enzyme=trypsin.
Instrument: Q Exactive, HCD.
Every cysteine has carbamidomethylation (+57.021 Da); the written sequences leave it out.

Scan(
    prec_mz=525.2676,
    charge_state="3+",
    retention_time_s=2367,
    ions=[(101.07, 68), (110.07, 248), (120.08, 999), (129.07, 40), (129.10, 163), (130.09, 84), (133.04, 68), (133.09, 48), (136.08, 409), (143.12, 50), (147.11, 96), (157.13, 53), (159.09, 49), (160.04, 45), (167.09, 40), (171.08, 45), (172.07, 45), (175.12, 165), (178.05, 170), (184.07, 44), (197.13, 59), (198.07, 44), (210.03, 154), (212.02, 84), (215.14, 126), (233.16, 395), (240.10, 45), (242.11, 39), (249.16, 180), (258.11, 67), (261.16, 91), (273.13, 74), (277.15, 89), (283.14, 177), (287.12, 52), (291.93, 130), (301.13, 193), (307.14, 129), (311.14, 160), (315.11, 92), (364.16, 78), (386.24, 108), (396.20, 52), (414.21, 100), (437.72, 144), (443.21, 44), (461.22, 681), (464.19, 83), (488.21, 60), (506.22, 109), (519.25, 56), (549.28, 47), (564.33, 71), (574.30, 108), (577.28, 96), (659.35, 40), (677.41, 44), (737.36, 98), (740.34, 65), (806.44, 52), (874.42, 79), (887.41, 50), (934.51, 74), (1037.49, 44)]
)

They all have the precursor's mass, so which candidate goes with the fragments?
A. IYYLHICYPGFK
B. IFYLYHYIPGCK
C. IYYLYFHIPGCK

It is B, IFYLYHYIPGCK.

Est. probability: 0.99
Peak identities:
* 110.07 = immonium H
* 120.08 = immonium F
* 129.10 = y1-H2O
* 130.09 = y1-NH3
* 133.04 = immonium C(cam)
* 136.08 = immonium Y
* 147.11 = y1
* 233.16 = a2
* 249.16 = internal YL-CO
* 261.16 = b2
* 273.13 = internal YH-CO
* 277.15 = internal YL
* 283.14 = internal FY-CO
* 301.13 = internal YH
* 307.14 = y2
* 311.14 = internal FY
* 315.11 = internal PGC
* 364.16 = y3
* 414.21 = internal LYH
* 437.72 = y7++
* 443.21 = y4-H2O
* 461.22 = y4
* 464.19 = internal YHY
* 519.25 = y8++
* 574.30 = y5
* 577.28 = internal YLYH
* 737.36 = y6
* 874.42 = y7
* 1037.49 = y8